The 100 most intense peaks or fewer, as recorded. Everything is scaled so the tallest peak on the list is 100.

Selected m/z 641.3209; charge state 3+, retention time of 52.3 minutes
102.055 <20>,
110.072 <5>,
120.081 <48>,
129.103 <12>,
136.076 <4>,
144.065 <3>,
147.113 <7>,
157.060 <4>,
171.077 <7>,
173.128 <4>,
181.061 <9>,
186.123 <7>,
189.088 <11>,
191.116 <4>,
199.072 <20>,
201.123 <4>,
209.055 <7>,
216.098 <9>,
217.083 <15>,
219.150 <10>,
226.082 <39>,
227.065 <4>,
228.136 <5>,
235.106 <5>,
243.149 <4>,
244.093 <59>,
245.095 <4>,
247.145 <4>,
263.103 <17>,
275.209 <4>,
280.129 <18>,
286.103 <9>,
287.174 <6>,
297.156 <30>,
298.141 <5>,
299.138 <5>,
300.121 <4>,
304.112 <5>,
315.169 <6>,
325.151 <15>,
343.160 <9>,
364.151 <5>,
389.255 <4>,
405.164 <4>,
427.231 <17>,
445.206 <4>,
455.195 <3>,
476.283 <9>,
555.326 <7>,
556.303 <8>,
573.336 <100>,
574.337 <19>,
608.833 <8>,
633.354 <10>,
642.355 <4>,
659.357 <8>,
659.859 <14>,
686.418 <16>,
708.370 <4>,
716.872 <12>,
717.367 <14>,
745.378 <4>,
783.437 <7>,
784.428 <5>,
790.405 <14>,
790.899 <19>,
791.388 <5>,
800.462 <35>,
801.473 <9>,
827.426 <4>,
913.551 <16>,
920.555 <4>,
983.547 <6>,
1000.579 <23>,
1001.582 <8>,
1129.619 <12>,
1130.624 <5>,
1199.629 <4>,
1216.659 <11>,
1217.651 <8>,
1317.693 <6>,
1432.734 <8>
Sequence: ENVFDTSESLNLPSNKK
ID confidence: firm, 99%
Modified residues: none
Chemical formula: C82H132N22O31
Theoretical neutral mass: 1920.9429 Da
Explained intensity: 79%
Bonds covered: 15 of 16
Protein match: Serine-repeat antigen protein 6 (SERA6, Q9TY96)
Protein's organism: Plasmodium falciparum
Specificity: one end was not made by the enzyme
What each peak is:
- 147.113: y1
- 275.209: y2
- 389.255: y3
- 476.283: y4
- 573.336: y5
- 287.174: y5^2
- 686.418: y6
- 800.462: y7
- 913.551: y8
- 1000.579: y9
- 1129.619: y10
- 1216.659: y11
- 608.833: y11^2
- 1317.693: y12
- 659.357: y12^2
- 1432.734: y13
- 716.872: y13^2
- 790.405: y14^2
- 244.093: b2
- 343.160: b3
- 129.103: y1-H2O
- 555.326: y5-H2O
- 556.303: y5-NH3
- 783.437: y7-NH3
- 983.547: y9-NH3
- 1199.629: y11-NH3
- 226.082: b2-H2O
- 227.065: b2-NH3
- 325.151: b3-H2O
- 102.055: a1
- 216.098: a2
- 315.169: a3
- 171.077: int TS-H2O
- 173.128: int SL-CO
- 189.088: int TS
- 199.072: int DT-H2O
- 201.123: int SL
- 217.083: int DT
- 219.150: int VF-CO
- 228.136: int LN
- 235.106: int FD-CO
- 247.145: int VF
- 263.103: int FD
- 286.103: int DTS-H2O
- 299.138: int PSN
- 304.112: int DTS
- 364.151: int FDT
- 405.164: int TSES
- 427.231: int PSNK
- 120.081: immonium F
- 245.095: b2 isotope
- 574.337: y5 isotope
- 717.367: y13^2 isotope
- 1001.582: y9 isotope
- 1130.624: y10 isotope

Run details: In terms of species, the sample is from Plasmodium falciparum 3D7. The study examines how the malaria parasite egress protease SERA6 is activated at egress. Internally HA-tagged SERA6 (SERA6-mTAP) was immunoprecipitated from schizonts sampled over the course of egress. Coomassie-stained gel bands were analysed by peptide mapping to define the processed SERA6 species and co-purifying proteins. The sample: material: schizonts (in human erythrocytes); extract: anti-HA immunoprecipitate, SDS-PAGE gel band; fraction: gel band B. enzyme=trypsin. Recorded with HCD fragmentation (instrument: Orbitrap Fusion Lumos).